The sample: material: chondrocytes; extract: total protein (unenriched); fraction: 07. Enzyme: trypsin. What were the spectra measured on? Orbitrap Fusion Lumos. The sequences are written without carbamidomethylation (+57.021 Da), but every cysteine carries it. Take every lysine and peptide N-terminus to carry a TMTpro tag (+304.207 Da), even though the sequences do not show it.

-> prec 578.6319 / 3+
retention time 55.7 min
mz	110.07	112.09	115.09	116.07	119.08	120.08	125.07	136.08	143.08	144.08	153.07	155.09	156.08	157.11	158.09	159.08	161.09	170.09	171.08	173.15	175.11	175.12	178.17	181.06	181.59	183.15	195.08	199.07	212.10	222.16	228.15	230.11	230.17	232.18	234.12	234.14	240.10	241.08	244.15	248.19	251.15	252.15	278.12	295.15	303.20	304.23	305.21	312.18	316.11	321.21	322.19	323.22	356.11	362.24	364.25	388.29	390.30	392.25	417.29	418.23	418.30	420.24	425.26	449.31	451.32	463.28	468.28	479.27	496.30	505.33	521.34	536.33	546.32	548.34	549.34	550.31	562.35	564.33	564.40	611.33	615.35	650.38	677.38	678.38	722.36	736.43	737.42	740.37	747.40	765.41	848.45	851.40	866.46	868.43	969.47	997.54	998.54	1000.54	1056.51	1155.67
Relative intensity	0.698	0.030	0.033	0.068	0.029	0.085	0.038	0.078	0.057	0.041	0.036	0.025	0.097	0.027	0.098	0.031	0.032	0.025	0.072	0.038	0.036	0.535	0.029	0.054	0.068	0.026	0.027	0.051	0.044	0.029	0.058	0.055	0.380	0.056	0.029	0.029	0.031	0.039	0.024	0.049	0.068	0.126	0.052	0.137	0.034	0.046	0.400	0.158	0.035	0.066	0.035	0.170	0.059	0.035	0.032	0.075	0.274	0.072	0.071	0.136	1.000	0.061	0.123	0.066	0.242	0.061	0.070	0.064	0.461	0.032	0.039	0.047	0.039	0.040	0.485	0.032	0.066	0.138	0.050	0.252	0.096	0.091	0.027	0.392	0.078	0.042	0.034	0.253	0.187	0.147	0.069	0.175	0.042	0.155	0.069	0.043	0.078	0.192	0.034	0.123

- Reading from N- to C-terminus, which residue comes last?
  Residue: arginine (R).

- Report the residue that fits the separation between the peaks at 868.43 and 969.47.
  Delta = 101.04; match: threonine (T) (residue mass 101.05).

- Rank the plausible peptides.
  * IMESTQEDALHR - secure

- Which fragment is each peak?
  y(1) 175.12, y(2) 312.18, y(3) 425.26, y(4) 496.30, y(5) 611.33, y(6) 740.37, y(7) 868.43, y(8) 969.47, y(9) 1056.51, b(1) 418.30, b(2) 549.34, b(3) 678.38, b(4) 765.41, b(5) 866.46, y(1)-H2O 157.11, y(1)-NH3 158.09, y(2)-NH3 295.15, y(4)-NH3 479.27, y(6)-H2O 722.36, y(7)-NH3 851.40, b(4)-H2O 747.40, b(5)-H2O 848.45, a(1) 390.30, a(2) 521.34, a(3) 650.38, a(4) 737.42, internal TQ-H2O 212.10, internal TQ 230.11, internal LH 251.15, internal EDA 316.11, internal ALH 322.19, immonium H 110.07, immonium R-NH3 112.09, intact tag 305.21

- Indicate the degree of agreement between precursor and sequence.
  Calculated m/z: 578.6319; error: 0.0 ppm.